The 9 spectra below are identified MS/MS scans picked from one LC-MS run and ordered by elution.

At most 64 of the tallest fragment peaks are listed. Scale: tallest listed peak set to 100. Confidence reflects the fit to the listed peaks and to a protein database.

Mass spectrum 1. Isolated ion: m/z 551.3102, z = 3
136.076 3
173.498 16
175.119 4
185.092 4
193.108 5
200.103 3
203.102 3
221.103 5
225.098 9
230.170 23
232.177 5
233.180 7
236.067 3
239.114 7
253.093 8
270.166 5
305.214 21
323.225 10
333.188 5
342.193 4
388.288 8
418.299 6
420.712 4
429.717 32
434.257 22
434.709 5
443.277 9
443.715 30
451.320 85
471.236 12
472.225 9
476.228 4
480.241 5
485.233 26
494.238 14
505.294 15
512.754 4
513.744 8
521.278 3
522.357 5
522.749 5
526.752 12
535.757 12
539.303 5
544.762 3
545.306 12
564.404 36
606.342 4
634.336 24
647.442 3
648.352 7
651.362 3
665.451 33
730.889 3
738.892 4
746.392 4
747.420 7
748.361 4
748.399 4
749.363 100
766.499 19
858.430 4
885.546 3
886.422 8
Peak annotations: 749.363 = b4, 451.320 = y1, 564.404 = y2, 665.451 = y3, 443.715 = b5(2+), 485.233 = b6-18(2+), 634.336 = b3, 434.257 = b1, 305.214 = intact tag, 766.499 = y4, 505.294 = b2, 494.238 = b6(2+), 535.757 = b7-18(2+), 545.306 = precursor-18(3+), 443.277 = y5-18(2+), 225.098 = internal DH-28, 253.093 = internal DH, 886.422 = b5, 239.114 = internal HT, 434.709 = b5-18(2+), 221.103 = internal HT-18, 185.092 = internal TT-18, 858.430 = a5, 606.342 = a3, 544.762 = b7(2+), 647.442 = y3-18, 203.102 = internal TT, 885.546 = y5-18
Ranked matches:
1. (tmtpro)-EAEDHTTIK(tmtpro) (99%)
PTMs: a TMTpro tag on the N-terminus and a TMTpro tag on K9
Molecular formula: C59[13C]14H120N14[15N]4O24
Matched intensity: 67%
Measured neutral mass: 1650.909 Da

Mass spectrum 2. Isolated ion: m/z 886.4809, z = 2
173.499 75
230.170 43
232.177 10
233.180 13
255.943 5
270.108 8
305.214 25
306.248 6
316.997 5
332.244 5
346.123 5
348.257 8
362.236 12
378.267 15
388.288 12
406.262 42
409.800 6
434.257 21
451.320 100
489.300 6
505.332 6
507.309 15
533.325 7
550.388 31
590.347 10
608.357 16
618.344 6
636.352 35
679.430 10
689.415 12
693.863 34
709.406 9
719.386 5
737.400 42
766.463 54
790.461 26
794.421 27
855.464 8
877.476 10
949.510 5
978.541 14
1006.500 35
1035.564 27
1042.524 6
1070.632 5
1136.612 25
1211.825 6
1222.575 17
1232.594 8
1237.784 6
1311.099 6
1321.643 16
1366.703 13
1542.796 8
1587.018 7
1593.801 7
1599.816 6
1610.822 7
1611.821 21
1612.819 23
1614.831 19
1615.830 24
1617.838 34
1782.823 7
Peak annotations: 451.320 = y1, 766.463 = y4, 406.262 = b1, 737.400 = b4, 636.352 = b3, 1006.500 = b7, 550.388 = y2, 1035.564 = y7, 794.421 = b5, 1136.612 = y8, 305.214 = intact tag, 1222.575 = b9, 1321.643 = b10, 608.357 = a3, 507.309 = b2, 378.267 = a1, 978.541 = y6, 1366.703 = y10, 679.430 = y3, 877.476 = precursor-18(2+), 709.406 = a4, 270.108 = internal GPD, 489.300 = b2-18, 618.344 = b3-18, 719.386 = b4-18
Ranked matches:
1. (tmtpro)-TTETGPDSEVK(tmtpro) (99%)
PTMs: a TMTpro tag on the N-terminus and a TMTpro tag on K11
Molecular formula: C63[13C]14H128N14[15N]4O28
Matched intensity: 53%
Measured neutral mass: 1770.947 Da

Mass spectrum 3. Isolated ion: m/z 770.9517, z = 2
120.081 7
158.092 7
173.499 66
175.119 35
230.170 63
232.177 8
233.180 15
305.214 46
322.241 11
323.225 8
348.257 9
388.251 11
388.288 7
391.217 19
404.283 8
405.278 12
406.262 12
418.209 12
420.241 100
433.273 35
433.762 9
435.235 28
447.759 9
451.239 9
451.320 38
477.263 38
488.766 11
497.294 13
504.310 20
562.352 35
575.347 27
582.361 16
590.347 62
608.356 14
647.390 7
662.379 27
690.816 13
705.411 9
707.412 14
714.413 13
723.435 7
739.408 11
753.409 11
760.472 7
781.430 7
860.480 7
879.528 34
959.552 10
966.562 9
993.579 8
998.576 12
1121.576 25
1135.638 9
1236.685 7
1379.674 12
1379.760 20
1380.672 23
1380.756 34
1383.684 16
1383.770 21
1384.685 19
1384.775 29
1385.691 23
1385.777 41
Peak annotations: 305.214 = intact tag, 175.119 = y1, 435.235 = y3, 497.294 = b6(2+), 418.209 = y3-17, 406.262 = b1, 998.576 = y8, 1135.638 = y9, 447.759 = b5(2+), 993.579 = b6, 158.092 = y1-17, 647.390 = y5, 781.430 = b4, 760.472 = y6
Ranked matches:
1. (tmtpro)-THTHIVIPYR (90%)
PTMs: a TMTpro tag on the N-terminus
Molecular formula: C65[13C]7H114N18[15N]2O17
Matched intensity: 16%
Measured neutral mass: 1539.889 Da

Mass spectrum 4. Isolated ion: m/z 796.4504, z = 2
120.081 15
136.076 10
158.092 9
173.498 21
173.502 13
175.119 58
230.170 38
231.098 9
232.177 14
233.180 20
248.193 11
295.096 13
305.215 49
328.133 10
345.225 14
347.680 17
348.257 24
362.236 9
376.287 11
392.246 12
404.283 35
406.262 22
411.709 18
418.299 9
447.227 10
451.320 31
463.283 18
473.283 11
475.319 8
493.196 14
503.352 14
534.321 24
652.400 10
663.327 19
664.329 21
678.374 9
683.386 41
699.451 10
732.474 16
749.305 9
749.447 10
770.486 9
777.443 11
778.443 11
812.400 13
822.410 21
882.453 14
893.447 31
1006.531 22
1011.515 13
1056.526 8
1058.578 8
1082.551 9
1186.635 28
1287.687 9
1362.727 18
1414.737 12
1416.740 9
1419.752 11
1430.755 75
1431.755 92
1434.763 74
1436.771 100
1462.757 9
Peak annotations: 175.119 = y1, 305.215 = intact tag, 893.447 = b6, 1186.635 = y11, 534.321 = b3, 1006.531 = b7, 406.262 = b1, 822.410 = b5, 463.283 = b2, 345.225 = y3, 473.283 = y4, 699.451 = y6, 158.092 = y1-17, 770.486 = y7, 1058.578 = y9
Ranked matches:
1. (tmtpro)-TGAC(cam)QALIQGLR (99%)
PTMs: a TMTpro tag on the N-terminus and carbamidomethylation on C4
Molecular formula: C61[13C]7H119N19[15N]2O20S
Matched intensity: 25%
Measured neutral mass: 1590.886 Da

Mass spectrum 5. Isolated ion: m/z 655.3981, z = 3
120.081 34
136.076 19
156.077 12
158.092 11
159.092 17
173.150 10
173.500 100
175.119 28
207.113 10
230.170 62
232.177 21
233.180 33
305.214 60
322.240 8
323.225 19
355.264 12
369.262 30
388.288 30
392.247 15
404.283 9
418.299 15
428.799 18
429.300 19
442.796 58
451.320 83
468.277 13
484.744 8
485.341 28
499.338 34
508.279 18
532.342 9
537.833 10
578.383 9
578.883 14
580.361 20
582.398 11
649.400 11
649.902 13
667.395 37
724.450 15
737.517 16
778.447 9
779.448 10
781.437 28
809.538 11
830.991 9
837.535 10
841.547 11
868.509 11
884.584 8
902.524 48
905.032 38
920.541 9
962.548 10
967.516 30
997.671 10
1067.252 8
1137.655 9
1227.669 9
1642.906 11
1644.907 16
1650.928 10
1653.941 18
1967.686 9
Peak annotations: 451.320 = y1, 305.214 = intact tag, 442.796 = b2(2+), 667.395 = y3, 499.338 = b3(2+), 120.081 = immonium F, 369.262 = b1(2+), 967.516 = y5, 781.437 = y4, 580.361 = y2, 159.092 = immonium W, 737.517 = b1, 649.902 = b5(2+) isotope, 649.400 = b5(2+), 997.671 = b3, 1227.669 = y7, 884.584 = b2
Ranked matches:
1. (tmtpro)-K(tmtpro)FIWNSEK(tmtpro) (99%)
PTMs: a TMTpro tag on the N-terminus, a TMTpro tag on K1 and a TMTpro tag on K8
Molecular formula: C74[13C]21H149N15[15N]6O22
Matched intensity: 37%
Measured neutral mass: 1963.172 Da

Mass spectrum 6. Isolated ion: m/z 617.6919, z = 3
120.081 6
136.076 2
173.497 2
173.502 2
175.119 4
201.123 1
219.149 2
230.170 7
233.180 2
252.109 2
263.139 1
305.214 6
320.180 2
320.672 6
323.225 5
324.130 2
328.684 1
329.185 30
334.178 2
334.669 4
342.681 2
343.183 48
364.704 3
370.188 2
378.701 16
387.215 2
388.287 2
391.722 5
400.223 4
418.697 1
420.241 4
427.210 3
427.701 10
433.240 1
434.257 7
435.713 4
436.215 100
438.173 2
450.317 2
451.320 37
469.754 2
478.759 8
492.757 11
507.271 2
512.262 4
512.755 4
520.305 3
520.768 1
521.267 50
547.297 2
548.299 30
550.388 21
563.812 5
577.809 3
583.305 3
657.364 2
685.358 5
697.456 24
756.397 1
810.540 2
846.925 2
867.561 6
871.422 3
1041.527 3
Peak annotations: 436.215 = b5(2+), 521.267 = b7(2+), 343.183 = b3(2+), 451.320 = y1, 548.299 = b2, 697.456 = y3, 550.388 = y2, 378.701 = b4(2+), 492.757 = b6(2+), 427.701 = b5-17(2+), 434.257 = b1, 305.214 = intact tag, 120.081 = immonium F, 867.561 = y5, 685.358 = b3, 512.262 = b7-18(2+), 334.669 = b3-17(2+), 512.755 = b7-17(2+), 1041.527 = b7, 427.210 = b5-18(2+), 577.809 = b8(2+), 520.305 = a2, 871.422 = b5, 810.540 = y4, 324.130 = internal HAD, 370.188 = b4-17(2+), 334.178 = b3-18(2+), 657.364 = a3, 252.109 = internal NH, 438.173 = internal NHAD, 756.397 = b4
Ranked matches:
1. (tmtpro)-ENHADLGIFVK(tmtpro) (99%)
PTMs: a TMTpro tag on the N-terminus and a TMTpro tag on K11
Molecular formula: C72[13C]14H137N17[15N]4O23
Matched intensity: 77%
Measured neutral mass: 1850.054 Da

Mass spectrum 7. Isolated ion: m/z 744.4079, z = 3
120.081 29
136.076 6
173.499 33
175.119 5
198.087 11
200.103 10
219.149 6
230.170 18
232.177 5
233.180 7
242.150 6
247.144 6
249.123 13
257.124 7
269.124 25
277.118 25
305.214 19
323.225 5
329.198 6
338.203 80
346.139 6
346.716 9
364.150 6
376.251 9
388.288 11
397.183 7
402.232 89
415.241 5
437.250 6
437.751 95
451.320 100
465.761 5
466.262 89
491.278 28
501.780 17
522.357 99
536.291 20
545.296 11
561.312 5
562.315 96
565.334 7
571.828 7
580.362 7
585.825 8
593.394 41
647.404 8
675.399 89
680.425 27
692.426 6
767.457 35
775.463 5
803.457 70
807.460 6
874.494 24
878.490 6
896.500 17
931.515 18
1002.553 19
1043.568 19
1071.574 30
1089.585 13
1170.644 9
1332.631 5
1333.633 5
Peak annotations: 451.320 = y1, 522.357 = y2, 562.315 = b3, 675.399 = b4, 803.457 = b5, 593.394 = y3, 767.457 = y5, 1071.574 = b9-18, 120.081 = immonium F, 491.278 = b2, 680.425 = y4, 277.118 = internal FE, 874.494 = b6, 305.214 = intact tag, 1002.553 = b8, 1043.568 = y7, 931.515 = b7, 896.500 = y6, 249.123 = internal FE-28, 1089.585 = b9, 200.103 = internal QA, 376.251 = b1, 1170.644 = b10-18, 647.404 = a4, 257.124 = internal QAG, 242.150 = internal LQ, 364.150 = internal FES, 247.144 = internal VF, 878.490 = y6-18, 346.139 = internal FES-18, 219.149 = internal VF-28, 775.463 = a5
Ranked matches:
1. (tmtpro)-ADALQAGASVFESSAAK(tmtpro) (99%)
PTMs: a TMTpro tag on the N-terminus and a TMTpro tag on K17
Molecular formula: C85[13C]14H161N21[15N]4O32
Matched intensity: 59%
Measured neutral mass: 2230.202 Da

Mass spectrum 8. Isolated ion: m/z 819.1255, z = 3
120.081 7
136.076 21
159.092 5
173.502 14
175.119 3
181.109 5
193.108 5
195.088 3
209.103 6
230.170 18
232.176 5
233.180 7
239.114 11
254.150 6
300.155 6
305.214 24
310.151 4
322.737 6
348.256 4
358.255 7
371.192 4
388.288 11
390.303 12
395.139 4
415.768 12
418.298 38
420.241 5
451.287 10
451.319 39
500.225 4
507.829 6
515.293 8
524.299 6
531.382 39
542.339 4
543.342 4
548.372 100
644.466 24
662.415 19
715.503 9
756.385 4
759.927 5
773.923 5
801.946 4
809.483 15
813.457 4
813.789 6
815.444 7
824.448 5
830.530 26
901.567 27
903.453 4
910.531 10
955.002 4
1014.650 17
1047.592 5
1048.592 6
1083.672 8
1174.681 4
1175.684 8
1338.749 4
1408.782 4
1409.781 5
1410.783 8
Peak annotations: 548.372 = y2, 531.382 = b2, 451.319 = y1, 418.298 = b1, 901.567 = b6, 830.530 = b5, 644.466 = b3, 305.214 = intact tag, 136.076 = immonium Y, 662.415 = y3, 1014.650 = b7, 809.483 = y4, 390.303 = a1, 239.114 = internal HT, 910.531 = y5, 715.503 = b4, 515.293 = y6-18(2+), 1410.783 = b10 2nd isotope, 120.081 = immonium F, 524.299 = y6(2+), 813.789 = precursor-17(3+) isotope, 300.155 = internal LAD, 209.103 = internal AH, 1048.592 = y6 isotope, 1409.781 = b10 isotope, 1047.592 = y6, 181.109 = internal AH-28, 1408.782 = b10, 395.139 = internal C(cam)YA, 310.151 = internal AHT, 1174.681 = b8, 500.225 = internal HTFN, 371.192 = internal LADA, 813.457 = precursor-17(3+)
Ranked matches:
1. (tmtpro)-LILADALC(cam)YAHTFNPK(tmtpro) (99%)
PTMs: a TMTpro tag on the N-terminus, carbamidomethylation on C8 and a TMTpro tag on K16
Molecular formula: C101[13C]14H181N23[15N]4O29S
Matched intensity: 73%
Measured neutral mass: 2454.355 Da

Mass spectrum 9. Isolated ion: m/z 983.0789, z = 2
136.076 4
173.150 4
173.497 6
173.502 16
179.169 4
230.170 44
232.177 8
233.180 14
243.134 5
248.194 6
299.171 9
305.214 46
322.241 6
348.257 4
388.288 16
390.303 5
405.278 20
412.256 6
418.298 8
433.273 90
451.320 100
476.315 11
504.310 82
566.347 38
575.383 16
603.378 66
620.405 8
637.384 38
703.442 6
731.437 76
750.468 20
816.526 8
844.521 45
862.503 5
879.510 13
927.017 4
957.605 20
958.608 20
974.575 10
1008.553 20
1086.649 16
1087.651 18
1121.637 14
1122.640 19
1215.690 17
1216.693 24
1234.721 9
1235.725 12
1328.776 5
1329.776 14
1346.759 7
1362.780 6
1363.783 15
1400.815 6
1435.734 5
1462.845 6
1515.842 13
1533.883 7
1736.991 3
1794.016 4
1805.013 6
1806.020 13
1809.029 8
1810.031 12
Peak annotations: 451.320 = y1, 433.273 = b1, 504.310 = b2, 731.437 = b4, 603.378 = b3, 305.214 = intact tag, 844.521 = b5, 566.347 = y2, 637.384 = y3, 1216.693 = b8 isotope, 1008.553 = y6, 958.608 = b6 isotope, 750.468 = y4, 957.605 = b6, 405.278 = a1, 1087.651 = b7 isotope, 1215.690 = b8, 1086.649 = b7, 575.383 = a3, 1121.637 = y7, 879.510 = y5, 1235.725 = y8 isotope, 476.315 = a2, 299.171 = internal AVQ, 1234.721 = y8, 816.526 = a5, 412.256 = internal AVQI, 703.442 = a4, 1362.780 = y9, 1328.776 = b9, 243.134 = internal LE
Ranked matches:
1. (tmtpro)-QAVQILEELADK(tmtpro) (99%)
PTMs: a TMTpro tag on the N-terminus and a TMTpro tag on K12
Molecular formula: C75[13C]14H151N17[15N]4O27
Matched intensity: 74%
Measured neutral mass: 1964.143 Da

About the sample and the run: The sample analysed here came from Rattus norvegicus. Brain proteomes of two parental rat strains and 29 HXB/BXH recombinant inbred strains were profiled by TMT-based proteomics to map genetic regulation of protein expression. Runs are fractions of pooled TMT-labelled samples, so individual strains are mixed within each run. Experimental condition: material: whole brain. enzyme=trypsin. Spectra from Orbitrap Fusion, fragmentation method HCD.